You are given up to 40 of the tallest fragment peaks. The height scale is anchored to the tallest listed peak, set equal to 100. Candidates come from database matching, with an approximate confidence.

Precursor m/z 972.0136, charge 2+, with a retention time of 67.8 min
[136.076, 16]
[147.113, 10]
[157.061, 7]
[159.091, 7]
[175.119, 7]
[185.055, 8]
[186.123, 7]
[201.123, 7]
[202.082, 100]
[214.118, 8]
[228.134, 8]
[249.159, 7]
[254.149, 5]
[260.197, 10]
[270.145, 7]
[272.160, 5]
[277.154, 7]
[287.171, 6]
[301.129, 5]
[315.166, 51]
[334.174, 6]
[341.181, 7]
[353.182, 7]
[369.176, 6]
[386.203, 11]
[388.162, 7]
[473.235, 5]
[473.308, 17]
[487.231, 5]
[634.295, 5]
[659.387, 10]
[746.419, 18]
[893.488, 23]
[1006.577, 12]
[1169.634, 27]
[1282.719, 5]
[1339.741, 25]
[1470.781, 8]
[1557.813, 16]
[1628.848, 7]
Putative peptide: SNLASMGIYIFSWNVLK (prob. 0.99)
Chemical formula: C91H139N21O24S
Theoretical neutral mass: 1942.0023 Da
Mass error: +5.3 ppm
Explained intensity: 91%
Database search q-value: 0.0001
Observed mass: 1942.013 Da
Order not fixed by the main ion series: S1-N2, N14-V15
Labelled peaks: b2 202.082; b3 315.166; y9 1169.634; y11 1339.741; y7 893.488; y6 746.419; y4 473.308; y13 1557.813; imm Y 136.076; y8 1006.577; b4 386.203; y5 659.387; y2 260.197; y1 147.113; b2-NH3 185.055; NL internal 228.134; y12 1470.781; NV internal 214.118; IY internal 277.154; SWN internal 388.162; imm W 159.091; IY-CO internal 249.159; NV-CO internal 186.123; y14 1628.848; b4-NH3 369.176; GIY internal 334.174; a3 287.171; b5 473.235; SWNV internal 487.231; y10 1282.719; LAS-H2O internal 254.149; WN internal 301.129; LAS internal 272.160

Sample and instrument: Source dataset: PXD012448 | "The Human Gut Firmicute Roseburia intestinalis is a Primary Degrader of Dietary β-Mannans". Sample species: Roseburia intestinalis L1-82. Sample conditions: strain: L1-82; genome: PRJNA30005; medium: YCFA with 0.5% glucose; time: mid-exponential phase. Proteins were digested with trypsin. The measurements used Q Exactive as the mass spectrometer and HCD for fragmentation.